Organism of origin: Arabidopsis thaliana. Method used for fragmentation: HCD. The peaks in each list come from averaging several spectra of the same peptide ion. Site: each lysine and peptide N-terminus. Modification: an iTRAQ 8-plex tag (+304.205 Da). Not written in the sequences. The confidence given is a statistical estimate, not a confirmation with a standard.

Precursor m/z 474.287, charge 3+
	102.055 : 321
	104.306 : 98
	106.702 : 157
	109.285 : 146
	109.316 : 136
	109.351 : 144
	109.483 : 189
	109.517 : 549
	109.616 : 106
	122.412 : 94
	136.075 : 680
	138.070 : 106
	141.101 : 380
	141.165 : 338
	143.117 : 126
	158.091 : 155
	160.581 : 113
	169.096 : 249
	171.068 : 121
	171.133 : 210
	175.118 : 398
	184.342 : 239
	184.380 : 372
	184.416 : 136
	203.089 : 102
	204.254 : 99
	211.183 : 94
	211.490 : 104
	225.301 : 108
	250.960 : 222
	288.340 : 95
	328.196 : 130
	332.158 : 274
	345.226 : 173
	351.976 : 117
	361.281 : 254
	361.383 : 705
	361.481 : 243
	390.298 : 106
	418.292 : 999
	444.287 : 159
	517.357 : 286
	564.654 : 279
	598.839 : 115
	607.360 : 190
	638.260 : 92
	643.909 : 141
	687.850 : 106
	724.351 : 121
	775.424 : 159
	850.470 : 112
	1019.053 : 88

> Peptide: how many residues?
A total of 10 residues.

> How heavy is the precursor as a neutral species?
It comes to 1419.839 Da, via (m/z − 1.00728) × 3.

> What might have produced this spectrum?
1. LVEPAYVAVR 0.99

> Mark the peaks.
102.055 is Imm-E | 136.075 is Imm-Y | 158.091 is y1-NH3+ | 175.118 is y1+ | 328.196 is y3-NH3+ | 332.158 is PAY internal | 345.226 is y3+ | 390.298 is a1+ | 418.292 is b1+ | 444.287 is y4+ | 517.357 is b2+ | 607.360 is y5+ | 775.424 is y7+

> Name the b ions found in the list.
b1 and b2.